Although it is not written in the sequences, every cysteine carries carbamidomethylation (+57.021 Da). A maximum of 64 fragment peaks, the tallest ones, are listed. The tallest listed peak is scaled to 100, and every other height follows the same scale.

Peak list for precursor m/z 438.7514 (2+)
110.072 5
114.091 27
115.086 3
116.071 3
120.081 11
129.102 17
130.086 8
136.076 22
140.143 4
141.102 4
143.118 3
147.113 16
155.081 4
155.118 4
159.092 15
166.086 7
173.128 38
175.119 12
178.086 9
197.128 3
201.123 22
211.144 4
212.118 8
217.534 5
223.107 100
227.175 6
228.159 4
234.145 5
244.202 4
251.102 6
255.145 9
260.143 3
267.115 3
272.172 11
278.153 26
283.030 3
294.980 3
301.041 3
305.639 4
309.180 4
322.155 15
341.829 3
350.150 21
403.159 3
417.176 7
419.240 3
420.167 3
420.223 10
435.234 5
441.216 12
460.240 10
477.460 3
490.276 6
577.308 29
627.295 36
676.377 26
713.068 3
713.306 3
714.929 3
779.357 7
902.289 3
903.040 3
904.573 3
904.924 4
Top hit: SLVSAFPR (prob. 99%)
Theoretical neutral mass: 875.4865 Da; Mass error: +2.0 ppm; Matched intensity: 25%; Bond coverage: 6 of 7; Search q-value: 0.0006; Protein match: Ph domain protein (A0A0F7SI44); Residues: 976-983; Measured neutral mass: 875.488 Da
Assignments: {"y1 +R": 175.119, "y2 +P": 272.172, "y3 +F": 419.240, "y4 +A": 490.276, "y5 +S": 577.308, "y6 +V": 676.377, "b2 +SL": 201.123, "y2-NH3": 255.145, "a2": 173.128, "imm(F)": 120.081}

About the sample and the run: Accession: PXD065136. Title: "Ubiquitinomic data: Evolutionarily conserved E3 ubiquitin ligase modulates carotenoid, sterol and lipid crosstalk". Taxon: Phaffia rhodozyma. Experimental condition: strain: CBS 6938; material: cells; time: 12 h culture; extract: K-ε-GG ubiquitin remnant peptide enrichment. The proteins had been digested by trypsin. Run on Q Exactive HF-X, fragmented with HCD.